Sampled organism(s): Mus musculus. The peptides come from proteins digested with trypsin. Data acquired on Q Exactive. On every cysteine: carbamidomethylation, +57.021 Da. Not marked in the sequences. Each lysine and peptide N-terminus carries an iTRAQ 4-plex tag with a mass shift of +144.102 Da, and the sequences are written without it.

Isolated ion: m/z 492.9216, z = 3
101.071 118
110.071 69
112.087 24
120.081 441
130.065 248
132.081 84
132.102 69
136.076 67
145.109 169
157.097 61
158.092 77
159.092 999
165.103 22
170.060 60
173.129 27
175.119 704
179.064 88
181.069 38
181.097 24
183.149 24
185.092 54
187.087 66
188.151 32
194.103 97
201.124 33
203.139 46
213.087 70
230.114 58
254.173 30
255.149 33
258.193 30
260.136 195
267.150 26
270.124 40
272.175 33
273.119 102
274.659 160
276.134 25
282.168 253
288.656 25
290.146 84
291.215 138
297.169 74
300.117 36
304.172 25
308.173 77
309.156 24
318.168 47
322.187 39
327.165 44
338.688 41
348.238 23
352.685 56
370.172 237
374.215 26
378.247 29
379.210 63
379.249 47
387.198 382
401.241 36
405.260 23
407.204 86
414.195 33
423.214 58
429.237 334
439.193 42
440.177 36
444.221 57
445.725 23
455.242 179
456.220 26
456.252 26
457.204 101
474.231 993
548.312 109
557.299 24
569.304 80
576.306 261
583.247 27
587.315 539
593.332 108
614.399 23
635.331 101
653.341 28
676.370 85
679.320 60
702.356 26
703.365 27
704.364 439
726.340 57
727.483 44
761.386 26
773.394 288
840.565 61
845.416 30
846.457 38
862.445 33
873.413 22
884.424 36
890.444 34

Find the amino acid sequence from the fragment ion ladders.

Precursor m/z = 492.9216, charge = 3+, neutral mass = 1475.743 Da.

For the y series, read from the C-terminus and start from water plus a proton (19.018):
y1 175.119: +156.101 = R
y2 290.146: +115.027 = D
y3 387.198: +97.052 = P
y4 474.231: +87.033 = S
y5 587.315: +113.084 = L/I
y6 773.394: +186.079 = W
From the final y ion to the full peptide (MH+): 703.36 = an unresolved gap

b series | from N-terminus | start H+ (1.007):
b1 282.168: +281.161 = H with the terminal +144.10
b2 429.237: +147.069 = F
b3 576.306: +147.069 = F
b4 704.364: +128.058 = Q
b5 890.444: +186.080 = W

For the matched peptide, HFFQWLSPDR, the calculated mass is 1475.743 Da. The steps do not tell L from I, so the letters chosen there are not shown by the ladders.

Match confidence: 99%
Fragment matches: [(101.071, "Imm-Q"), (110.071, "Imm-H"), (112.087, "Imm-R-NH3"), (120.081, "Imm-F"), (145.109, "intact tag"), (157.097, "int(SP-CO)"), (158.092, "y1-NH3+"), (159.092, "Imm-W"), (173.129, "int(LS-CO)"), (175.119, "y1+"), (185.092, "int(SP)"), (194.103, "y3++"), (201.124, "int(LS)"), (213.087, "int(PD)"), (254.173, "a1+"), (273.119, "y2-NH3+"), (276.134, "int(FQ)"), (282.168, "b1+"), (288.656, "b3++"), (290.146, "y2+"), (300.117, "int(SPD)"), (352.685, "b4++"), (370.172, "y3-NH3+"), (387.198, "y3+"), (401.241, "a2+"), (429.237, "b2+"), (445.725, "b5++"), (456.220, "y4-H2O+"), (457.204, "y4-NH3+"), (474.231, "y4+"), (548.312, "a3+"), (569.304, "y5-H2O+"), (576.306, "b3+"), (587.315, "y5+"), (676.370, "a4+"), (704.364, "b4+"), (773.394, "y6+"), (862.445, "a5+"), (873.413, "b5-NH3+"), (884.424, "y7-NH3+"), (890.444, "b5+")]